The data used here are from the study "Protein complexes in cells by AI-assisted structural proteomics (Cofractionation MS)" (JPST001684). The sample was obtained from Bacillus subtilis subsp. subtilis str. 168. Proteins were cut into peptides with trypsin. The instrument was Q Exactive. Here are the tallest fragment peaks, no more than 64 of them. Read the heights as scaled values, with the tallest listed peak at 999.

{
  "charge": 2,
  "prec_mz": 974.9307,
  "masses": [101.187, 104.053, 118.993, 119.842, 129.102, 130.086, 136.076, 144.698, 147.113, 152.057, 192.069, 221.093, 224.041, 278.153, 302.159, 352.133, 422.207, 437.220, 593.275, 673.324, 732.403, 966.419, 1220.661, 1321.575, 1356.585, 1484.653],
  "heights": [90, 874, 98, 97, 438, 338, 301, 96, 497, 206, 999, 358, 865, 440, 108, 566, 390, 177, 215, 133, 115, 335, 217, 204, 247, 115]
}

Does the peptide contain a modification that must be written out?
No, nothing to report.

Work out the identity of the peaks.
147.113 (y1 +K), 278.153 (y2 +M), 422.207 (y4 +GS), 593.275 (y6 +GN), 1321.575 (y12), 1484.653 (y13 +Y), 221.093 (b2 +YG), 352.133 (b3 +M), 1356.585 (b11), 129.102 (y1-H2O), 130.086 (y1-NH3), 966.419 (precursor-NH3²⁺), 104.053 (imm. M), 136.076 (imm. Y)

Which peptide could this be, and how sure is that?
YGMIYVDRDNEGNGSMK (confident, 99%)

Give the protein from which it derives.
Aryl-phospho-beta-D-glucosidase BglA (bglA, P42973), residues 442 to 458.

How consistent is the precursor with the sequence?
The theoretical m/z is 974.9300, which gives an error of +0.7 ppm.

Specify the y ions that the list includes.
y1, y2, y4, y6, y12 and y13.

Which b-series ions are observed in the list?
b2, b3 and b11.